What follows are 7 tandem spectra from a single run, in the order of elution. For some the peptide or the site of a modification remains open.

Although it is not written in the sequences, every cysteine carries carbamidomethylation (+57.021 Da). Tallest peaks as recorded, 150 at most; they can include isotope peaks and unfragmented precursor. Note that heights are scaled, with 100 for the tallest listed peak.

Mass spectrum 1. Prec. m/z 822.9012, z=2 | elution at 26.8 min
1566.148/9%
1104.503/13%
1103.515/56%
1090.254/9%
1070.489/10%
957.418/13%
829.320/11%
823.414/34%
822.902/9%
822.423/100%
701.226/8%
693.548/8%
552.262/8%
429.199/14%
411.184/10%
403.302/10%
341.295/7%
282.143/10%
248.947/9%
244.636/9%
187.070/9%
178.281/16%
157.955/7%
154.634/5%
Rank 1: no confident match

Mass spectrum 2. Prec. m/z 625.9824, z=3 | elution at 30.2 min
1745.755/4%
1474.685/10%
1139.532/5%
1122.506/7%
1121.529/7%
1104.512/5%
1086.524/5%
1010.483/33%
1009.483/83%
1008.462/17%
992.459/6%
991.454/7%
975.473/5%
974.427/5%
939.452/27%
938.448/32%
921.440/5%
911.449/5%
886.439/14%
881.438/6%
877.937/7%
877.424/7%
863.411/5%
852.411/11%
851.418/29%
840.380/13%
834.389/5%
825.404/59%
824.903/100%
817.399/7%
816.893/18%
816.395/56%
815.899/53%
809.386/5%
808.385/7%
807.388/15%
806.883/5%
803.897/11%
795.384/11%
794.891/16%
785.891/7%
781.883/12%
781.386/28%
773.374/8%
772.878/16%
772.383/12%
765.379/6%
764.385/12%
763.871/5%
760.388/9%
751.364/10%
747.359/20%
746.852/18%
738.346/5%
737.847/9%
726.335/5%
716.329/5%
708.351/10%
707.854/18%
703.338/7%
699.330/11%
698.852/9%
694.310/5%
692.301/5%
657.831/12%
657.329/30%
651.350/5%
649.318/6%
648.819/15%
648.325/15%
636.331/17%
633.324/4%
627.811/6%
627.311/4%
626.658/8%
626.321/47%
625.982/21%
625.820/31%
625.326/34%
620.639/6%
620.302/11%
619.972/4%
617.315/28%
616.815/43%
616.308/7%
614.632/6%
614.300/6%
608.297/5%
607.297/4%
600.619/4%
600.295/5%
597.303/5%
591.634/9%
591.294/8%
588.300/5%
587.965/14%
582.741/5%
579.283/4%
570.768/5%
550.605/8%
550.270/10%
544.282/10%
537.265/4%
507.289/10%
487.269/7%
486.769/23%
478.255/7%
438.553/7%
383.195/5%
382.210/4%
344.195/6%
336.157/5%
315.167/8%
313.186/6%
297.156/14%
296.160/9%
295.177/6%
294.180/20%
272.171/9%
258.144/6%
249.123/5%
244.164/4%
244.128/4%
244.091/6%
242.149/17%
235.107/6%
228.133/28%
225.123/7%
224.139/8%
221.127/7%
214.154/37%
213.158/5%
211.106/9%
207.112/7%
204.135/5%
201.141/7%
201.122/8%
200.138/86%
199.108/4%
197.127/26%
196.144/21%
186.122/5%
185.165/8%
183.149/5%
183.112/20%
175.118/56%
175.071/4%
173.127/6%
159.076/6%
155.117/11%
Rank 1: NLSFTPEDREENIRR
Certainty: high, 98%
Peaks accounted for:
173.127  internal LS-CO
175.118  y1
183.112  internal LS-H2O
199.108  internal TP
200.138  a2
201.122  internal LS
201.141  a2+i
207.112  internal SF-CO
211.106  b2-NH3
221.127  internal FT-CO
228.133  b2
235.107  internal SF
244.091  internal EN
249.123  internal FT
297.156  b3-H2O
315.167  b3
344.195  y5(2+)
478.255  y7-NH3(2+)
486.769  y7(2+)
487.269  y7(2+)+i
544.282  y8(2+)
550.270  y13(3+)
550.605  y13(3+)+i
587.965  y14(3+)
588.300  y14(3+)+i
600.295  y9-NH3(2+)
619.972  prec-H2O(3+)
620.302  prec-NH3(3+)
620.639  prec-NH3(3+)+i
625.982  prec(3+)
648.325  y10-H2O(2+)
657.329  y10(2+)
657.831  y10(2+)+i
698.852  y11-H2O(2+)
707.854  y11(2+)
708.351  y11(2+)+i
772.383  y12-H2O(2+)
772.878  y12-NH3(2+)
773.374  y12-NH3(2+)+i
781.386  y12(2+)
781.883  y12(2+)+i
815.899  y13-H2O(2+)
816.395  y13-H2O(2+)+i
816.893  y13-H2O(2+)+2i
817.399  y13-H2O(2+)+3i
824.903  y13(2+)
825.404  y13(2+)+i
851.418  b14(2+)
881.438  y14(2+)

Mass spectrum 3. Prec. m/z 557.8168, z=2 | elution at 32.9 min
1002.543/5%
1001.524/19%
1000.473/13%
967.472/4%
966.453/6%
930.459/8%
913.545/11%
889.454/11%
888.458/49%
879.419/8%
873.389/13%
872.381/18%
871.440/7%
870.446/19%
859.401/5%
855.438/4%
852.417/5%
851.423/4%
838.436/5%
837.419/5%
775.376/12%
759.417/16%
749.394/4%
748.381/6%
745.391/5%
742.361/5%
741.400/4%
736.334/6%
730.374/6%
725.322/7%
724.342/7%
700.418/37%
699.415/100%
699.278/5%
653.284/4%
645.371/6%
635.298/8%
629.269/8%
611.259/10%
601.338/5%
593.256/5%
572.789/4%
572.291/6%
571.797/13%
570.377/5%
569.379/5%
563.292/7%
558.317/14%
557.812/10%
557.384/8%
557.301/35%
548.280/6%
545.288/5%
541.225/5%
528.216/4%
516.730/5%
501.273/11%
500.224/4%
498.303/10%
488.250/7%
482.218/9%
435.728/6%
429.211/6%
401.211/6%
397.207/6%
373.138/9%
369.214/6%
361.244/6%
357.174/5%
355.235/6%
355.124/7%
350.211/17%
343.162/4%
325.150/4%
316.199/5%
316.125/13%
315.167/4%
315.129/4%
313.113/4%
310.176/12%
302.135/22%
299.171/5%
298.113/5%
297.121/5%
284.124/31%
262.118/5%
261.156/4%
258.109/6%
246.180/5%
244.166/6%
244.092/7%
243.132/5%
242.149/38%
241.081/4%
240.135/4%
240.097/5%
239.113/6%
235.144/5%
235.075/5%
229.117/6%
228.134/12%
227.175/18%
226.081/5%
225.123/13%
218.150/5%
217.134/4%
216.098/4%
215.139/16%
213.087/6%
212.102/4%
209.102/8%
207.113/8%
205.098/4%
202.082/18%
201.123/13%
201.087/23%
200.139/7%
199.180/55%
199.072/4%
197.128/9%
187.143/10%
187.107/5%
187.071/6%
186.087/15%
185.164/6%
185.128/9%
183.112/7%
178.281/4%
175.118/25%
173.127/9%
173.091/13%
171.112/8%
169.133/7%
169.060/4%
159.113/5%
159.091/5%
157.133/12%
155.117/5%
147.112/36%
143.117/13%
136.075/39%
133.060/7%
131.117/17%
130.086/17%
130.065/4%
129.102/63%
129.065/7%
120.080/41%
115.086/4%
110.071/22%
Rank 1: LLENFHTIK
Certainty: high, 98%
Peaks accounted for:
110.071  imm H
120.080  imm F
129.102  y1-H2O
130.086  y1-NH3
147.112  y1
199.180  a2
227.175  b2
357.174  internal LEN
361.244  y3
435.728  y7-H2O(2+)
498.303  y4
500.224  internal NFHT
501.273  y8(2+)
528.216  internal ENFH
557.812  prec(2+)
645.371  y5
741.400  y6-H2O
759.417  y6
837.419  b7-H2O
855.438  b7
870.446  y7-H2O
888.458  y7
889.454  y7+i

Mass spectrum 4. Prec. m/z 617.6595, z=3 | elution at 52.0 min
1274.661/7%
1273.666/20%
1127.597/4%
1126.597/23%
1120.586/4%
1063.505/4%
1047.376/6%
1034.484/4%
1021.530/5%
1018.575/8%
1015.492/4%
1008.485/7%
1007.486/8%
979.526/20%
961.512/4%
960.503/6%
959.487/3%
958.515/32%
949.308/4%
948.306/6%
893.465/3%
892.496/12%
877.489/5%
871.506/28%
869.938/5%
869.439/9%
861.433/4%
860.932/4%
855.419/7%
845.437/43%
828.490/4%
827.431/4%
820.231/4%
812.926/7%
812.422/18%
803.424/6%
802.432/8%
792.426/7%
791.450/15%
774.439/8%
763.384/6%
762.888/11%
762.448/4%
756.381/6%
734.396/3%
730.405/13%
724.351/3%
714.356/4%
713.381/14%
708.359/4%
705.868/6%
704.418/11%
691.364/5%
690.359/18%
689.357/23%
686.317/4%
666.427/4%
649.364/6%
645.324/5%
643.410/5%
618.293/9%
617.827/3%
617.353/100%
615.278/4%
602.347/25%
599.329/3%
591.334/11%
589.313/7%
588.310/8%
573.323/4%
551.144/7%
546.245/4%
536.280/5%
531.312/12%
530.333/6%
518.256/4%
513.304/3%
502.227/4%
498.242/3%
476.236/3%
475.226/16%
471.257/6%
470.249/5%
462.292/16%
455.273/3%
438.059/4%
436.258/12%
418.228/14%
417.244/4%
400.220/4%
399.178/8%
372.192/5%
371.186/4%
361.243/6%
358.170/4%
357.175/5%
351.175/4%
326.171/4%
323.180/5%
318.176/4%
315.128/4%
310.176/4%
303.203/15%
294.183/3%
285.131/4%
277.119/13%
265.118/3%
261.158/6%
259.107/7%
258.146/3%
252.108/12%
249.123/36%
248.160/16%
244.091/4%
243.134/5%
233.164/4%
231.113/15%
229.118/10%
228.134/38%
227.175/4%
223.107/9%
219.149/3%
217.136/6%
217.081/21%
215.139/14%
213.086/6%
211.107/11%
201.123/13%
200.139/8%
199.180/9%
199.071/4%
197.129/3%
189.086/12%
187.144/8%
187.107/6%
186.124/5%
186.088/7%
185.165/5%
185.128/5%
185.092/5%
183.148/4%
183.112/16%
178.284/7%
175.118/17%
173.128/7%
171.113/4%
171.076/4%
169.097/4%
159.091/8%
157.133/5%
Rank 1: unidentified
Part of the spectrum fits: SEFPMILVGNK, charge 2, m/z 617.83; its peaks: b2 217.081, y2 261.158, y3 318.176, y4 417.244, y5 530.333, y6 643.410, y8 871.506, y9 1018.575

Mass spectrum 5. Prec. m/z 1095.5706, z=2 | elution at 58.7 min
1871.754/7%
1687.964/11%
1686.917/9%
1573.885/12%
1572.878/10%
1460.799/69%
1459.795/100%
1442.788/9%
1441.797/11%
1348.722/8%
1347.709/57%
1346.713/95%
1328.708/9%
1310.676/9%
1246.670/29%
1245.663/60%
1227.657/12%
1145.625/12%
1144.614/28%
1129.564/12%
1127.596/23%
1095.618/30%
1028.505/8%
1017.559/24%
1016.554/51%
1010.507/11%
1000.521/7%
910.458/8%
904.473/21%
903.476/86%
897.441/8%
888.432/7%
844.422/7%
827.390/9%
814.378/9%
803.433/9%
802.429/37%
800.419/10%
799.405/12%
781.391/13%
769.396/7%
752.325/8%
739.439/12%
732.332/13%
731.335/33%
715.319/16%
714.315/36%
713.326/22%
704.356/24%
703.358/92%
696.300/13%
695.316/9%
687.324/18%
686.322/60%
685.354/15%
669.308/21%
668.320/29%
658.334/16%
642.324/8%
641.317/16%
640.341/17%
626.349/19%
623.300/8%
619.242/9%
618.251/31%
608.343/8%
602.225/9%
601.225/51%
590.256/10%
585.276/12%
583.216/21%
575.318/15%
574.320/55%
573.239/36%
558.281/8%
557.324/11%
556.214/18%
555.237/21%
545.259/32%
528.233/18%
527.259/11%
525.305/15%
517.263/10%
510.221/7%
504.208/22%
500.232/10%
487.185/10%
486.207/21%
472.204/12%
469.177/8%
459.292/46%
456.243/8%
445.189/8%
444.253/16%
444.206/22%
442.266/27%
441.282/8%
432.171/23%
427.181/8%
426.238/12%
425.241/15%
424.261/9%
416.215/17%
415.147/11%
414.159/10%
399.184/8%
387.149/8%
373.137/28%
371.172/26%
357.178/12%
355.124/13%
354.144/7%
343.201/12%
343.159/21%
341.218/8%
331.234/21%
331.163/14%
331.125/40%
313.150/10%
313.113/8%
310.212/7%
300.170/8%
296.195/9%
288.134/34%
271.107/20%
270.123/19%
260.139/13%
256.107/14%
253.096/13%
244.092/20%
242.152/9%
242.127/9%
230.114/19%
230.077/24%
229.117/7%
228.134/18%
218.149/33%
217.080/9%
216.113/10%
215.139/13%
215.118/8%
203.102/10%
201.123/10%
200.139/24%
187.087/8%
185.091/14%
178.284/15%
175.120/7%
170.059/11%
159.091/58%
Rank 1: unknown

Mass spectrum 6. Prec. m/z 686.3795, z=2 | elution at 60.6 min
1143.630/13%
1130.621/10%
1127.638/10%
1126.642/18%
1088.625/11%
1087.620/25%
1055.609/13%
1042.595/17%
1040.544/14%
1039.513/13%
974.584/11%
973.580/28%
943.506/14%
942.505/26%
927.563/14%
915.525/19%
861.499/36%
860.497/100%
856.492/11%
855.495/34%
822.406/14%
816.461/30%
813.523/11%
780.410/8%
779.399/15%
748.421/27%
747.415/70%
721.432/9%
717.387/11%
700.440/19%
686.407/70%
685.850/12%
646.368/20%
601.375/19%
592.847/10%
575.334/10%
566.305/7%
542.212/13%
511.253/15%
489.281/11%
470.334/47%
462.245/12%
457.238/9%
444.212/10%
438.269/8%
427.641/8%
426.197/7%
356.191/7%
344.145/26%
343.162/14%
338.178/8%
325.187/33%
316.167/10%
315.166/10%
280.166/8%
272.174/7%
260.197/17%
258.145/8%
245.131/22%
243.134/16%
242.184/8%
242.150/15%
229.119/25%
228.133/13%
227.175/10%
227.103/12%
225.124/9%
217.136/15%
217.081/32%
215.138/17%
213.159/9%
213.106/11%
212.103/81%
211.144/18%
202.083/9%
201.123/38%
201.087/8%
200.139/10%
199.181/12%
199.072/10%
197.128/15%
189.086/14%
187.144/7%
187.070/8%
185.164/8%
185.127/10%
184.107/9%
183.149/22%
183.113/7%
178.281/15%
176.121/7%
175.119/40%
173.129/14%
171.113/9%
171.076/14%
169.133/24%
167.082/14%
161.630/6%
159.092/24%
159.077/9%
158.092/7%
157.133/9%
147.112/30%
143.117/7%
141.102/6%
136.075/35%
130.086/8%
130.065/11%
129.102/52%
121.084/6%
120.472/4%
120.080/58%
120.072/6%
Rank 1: TDIDNLVMPILK
Certainty: fairly high, 90%
Peaks accounted for:
129.102  y1-H2O
130.086  y1-NH3
147.112  y1
189.086  a2
199.072  b2-H2O
217.081  b2
242.184  y2-H2O
260.197  y2
470.334  y4
542.212  b5-NH3
601.375  y5
700.440  y6
813.523  y7
927.563  y8
1042.595  y9

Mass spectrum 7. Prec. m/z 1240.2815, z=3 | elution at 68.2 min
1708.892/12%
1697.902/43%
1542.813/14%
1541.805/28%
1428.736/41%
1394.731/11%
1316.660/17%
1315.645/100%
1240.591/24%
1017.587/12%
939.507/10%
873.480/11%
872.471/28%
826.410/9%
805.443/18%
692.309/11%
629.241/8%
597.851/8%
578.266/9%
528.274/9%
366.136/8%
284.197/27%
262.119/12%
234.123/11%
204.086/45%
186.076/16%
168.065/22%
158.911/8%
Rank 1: no peptide assigned

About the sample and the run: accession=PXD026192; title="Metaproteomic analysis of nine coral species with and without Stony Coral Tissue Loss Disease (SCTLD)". Recorded for this sample: organism: Dichocoenia stokesii; material: coral nubbin (tissue with skeleton). Protease for the digest: trypsin. Instrument | Orbitrap Fusion Lumos.